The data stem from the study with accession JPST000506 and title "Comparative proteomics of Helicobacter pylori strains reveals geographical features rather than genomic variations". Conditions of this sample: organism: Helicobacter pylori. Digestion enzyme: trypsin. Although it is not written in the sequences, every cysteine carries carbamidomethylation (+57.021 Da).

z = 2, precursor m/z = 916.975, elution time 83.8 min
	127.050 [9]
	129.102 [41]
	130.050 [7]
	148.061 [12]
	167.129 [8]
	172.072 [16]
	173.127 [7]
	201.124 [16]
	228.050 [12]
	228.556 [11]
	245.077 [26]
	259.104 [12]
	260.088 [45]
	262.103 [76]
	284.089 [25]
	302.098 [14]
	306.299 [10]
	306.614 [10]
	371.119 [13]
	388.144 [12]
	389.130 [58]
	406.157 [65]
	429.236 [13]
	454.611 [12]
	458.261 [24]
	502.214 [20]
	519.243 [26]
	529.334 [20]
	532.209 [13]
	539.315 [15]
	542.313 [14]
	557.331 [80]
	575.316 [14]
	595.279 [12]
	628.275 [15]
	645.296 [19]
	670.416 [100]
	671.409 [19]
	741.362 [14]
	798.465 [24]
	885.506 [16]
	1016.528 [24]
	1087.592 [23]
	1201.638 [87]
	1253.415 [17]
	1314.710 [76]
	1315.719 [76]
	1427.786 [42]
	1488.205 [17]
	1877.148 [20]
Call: KTDIVIQSMANILSGNE [0.99]
Modified residues: none
Chemical formula: C77H133N21O28S
Monoisotopic mass: 1831.9350 Da
Bonds covered: 11 of 16
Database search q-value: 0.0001
Assigned peaks: 130.050 (y1-18) | 148.061 (y1) | 172.072 (int. GN) | 173.127 (int. LS-28) | 201.124 (int. LS) | 245.077 (y2-17) | 259.104 (int. SGN) | 262.103 (y2) | 302.098 (y3-17) | 388.144 (y4-18) | 389.130 (y4-17) | 406.157 (y4) | 429.236 (int. TDIV) | 458.261 (b4) | 502.214 (y5-17) | 519.243 (y5) | 529.334 (a5) | 539.315 (b5-18) | 557.331 (b5) | 670.416 (b6) | 798.465 (b7) | 885.506 (b8) | 1087.592 (b10) | 1201.638 (b11) | 1314.710 (b12) | 1315.719 (b12+i) | 1427.786 (b13)